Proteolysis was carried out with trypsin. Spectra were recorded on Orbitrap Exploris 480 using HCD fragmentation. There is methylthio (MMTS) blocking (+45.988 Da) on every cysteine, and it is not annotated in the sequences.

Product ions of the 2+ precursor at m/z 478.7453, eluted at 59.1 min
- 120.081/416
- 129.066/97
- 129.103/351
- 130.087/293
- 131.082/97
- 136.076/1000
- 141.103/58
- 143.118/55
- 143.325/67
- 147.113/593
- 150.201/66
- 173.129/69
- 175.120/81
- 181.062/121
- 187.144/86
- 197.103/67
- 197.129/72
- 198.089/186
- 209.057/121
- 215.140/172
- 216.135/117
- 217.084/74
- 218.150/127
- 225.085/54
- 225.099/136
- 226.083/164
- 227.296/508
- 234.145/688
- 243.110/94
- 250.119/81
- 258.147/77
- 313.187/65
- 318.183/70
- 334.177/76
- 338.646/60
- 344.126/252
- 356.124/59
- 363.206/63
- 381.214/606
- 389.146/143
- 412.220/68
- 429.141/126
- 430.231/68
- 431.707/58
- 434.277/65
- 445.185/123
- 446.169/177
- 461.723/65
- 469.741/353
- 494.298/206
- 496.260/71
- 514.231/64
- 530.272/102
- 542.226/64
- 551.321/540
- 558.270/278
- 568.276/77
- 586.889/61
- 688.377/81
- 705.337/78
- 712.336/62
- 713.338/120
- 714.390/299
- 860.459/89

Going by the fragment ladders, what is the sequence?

The uncharged mass of the precursor at m/z 478.7453 (2+) is 955.476 Da.

y series, C-terminal residue first, counted from water plus a proton (19.018):
y1 147.113: +128.095 = K
y2 234.145: +87.032 = S
y3 381.214: +147.069 = F
y4 494.298: +113.084 = L/I
y5 551.321: +57.023 = G
y6 714.390: +163.069 = Y
The last y ion falls 242.09 short of MH+, which corresponds to a gap that may be N + Q (this step gives no order)

Putting the steps together: [242.09]YGLFSK. This is not a full sequence. I and L are not distinguished.

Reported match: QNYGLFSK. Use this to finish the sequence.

Gap 242.09 -> QN (242.102)
Its calculated mass is 955.476 Da, and the precursor gives 955.476.

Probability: 99%
Interpreted peaks:
* 147.113 = y1 +K
* 234.145 = y2 +S
* 381.214 = y3 +F
* 494.298 = y4 +L
* 551.321 = y5 +G
* 714.390 = y6 +Y
* 243.110 = b2 +QN
* 129.103 = y1-H2O
* 130.087 = y1-NH3
* 216.135 = y2-H2O
* 363.206 = y3-H2O
* 225.099 = b2-H2O
* 226.083 = b2-NH3
* 389.146 = b3-NH3
* 445.185 = b4-H2O
* 446.169 = b4-NH3
* 558.270 = b5-H2O
* 705.337 = b6-H2O
* 469.741 = precursor-H2O^2
* 318.183 = int(GLF)
* 334.177 = int(YGL)
* 120.081 = imm F
* 136.076 = imm Y